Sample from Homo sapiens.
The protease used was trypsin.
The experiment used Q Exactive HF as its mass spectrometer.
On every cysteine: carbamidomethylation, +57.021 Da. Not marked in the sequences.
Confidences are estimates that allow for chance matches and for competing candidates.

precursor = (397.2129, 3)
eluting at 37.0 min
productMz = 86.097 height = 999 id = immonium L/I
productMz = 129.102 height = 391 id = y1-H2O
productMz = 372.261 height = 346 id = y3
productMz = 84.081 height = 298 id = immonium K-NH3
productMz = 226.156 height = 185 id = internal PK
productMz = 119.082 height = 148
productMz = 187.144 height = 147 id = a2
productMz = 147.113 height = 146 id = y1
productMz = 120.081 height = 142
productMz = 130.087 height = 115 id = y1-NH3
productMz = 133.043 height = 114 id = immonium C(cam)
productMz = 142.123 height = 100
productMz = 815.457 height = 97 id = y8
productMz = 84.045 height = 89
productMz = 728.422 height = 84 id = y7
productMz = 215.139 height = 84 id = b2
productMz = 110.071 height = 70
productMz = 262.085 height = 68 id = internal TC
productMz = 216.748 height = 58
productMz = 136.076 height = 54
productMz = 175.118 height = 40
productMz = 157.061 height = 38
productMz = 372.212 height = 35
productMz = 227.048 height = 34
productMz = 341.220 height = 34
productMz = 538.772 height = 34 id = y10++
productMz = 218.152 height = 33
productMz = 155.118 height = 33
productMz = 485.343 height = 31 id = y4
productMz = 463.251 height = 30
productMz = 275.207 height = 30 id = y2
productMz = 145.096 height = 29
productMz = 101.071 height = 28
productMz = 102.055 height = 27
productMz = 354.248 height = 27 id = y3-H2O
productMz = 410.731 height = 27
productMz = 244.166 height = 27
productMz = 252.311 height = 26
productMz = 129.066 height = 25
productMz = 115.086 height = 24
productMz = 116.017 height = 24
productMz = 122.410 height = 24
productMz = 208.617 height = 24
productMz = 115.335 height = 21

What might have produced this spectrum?
- ITCSGDALPKK [high]